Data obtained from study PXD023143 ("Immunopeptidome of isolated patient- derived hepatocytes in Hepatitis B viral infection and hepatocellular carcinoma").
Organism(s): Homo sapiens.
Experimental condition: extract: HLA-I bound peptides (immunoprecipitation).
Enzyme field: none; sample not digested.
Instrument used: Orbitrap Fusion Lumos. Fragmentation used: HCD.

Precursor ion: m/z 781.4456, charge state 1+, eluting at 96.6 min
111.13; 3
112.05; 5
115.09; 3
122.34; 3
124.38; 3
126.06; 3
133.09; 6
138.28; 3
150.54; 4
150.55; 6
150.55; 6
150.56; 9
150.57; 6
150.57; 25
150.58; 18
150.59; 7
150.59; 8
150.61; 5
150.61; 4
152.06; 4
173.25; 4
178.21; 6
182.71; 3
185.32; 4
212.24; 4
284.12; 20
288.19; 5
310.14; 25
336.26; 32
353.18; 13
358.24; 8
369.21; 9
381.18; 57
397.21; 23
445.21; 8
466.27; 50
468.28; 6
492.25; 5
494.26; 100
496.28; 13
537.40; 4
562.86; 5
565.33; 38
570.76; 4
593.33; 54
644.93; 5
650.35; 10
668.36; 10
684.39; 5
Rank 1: PPDALVGL
Est. probability: 99%
Mods: none
Elemental formula: C36H60N8O11
Precursor error: +0.2 ppm
Intensity explained: 63%
Bonds covered: 6 of 7
Source protein: Protein transport protein Sec23B (SEC23B, Q15437)
Location: 159-166
Protein's organism: Homo sapiens
Peak annotations:
494.26	b5+
381.18	b4+
593.33	b6+
466.27	a5+
565.33	a6+
310.14	b3+
397.21	internal-PDAL
284.12	internal-PDA
496.28	internal-PDALV
353.18	a4+
650.35	b7+
684.39	y7+
288.19	y3+